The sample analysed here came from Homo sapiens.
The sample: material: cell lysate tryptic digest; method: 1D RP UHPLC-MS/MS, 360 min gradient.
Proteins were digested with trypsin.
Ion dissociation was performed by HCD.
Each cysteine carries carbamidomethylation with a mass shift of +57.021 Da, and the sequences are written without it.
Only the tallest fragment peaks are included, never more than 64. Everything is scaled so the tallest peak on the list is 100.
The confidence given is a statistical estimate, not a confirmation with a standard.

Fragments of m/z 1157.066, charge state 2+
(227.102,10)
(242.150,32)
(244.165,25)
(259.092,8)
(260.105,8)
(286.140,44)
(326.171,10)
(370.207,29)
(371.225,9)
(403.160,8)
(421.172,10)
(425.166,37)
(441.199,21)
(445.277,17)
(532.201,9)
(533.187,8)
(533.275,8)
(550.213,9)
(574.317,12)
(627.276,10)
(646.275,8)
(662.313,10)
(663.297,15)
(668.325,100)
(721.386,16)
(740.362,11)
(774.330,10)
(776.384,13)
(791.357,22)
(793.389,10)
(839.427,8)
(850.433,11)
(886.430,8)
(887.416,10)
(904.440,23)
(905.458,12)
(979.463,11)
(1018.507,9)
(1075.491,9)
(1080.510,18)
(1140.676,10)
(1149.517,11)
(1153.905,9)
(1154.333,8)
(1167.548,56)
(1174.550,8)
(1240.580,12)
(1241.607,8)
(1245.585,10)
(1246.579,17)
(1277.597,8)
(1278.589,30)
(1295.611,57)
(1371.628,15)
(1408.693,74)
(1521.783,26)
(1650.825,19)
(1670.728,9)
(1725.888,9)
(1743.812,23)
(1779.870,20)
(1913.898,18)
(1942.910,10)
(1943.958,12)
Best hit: LQQYEEIIQSTEEFENALK as its M+1 isotope (strong)
Cleavages seen: 14 of 18
From protein: Centromere/kinetochore protein zw10 homolog (ZW10, O43264)
Residues: 358-376
Species: Homo sapiens
Stretches of unproven order: L1-Q2, N16-K19
What each peak is: b2 = 242.150, int(EE) = 259.092, b3 = 370.207, int(QYE-H2O) = 403.160, int(QYE) = 421.172, y4 = 445.277, b4 = 533.275, int(QYEE) = 550.213, y5 = 574.317, b5 = 662.313, y6 = 721.386, b6-NH3 = 774.330, b6 = 791.357, y7 = 850.433, b7-H2O = 886.430, b7-NH3 = 887.416, b7 = 904.440, y8 = 979.463, y9 = 1080.510, y10 = 1167.548, y11-H2O = 1277.597, y11-NH3 = 1278.589, y11 = 1295.611, y12 = 1408.693, y13 = 1521.783, y14 = 1650.825, y15 = 1779.870, y16 = 1942.910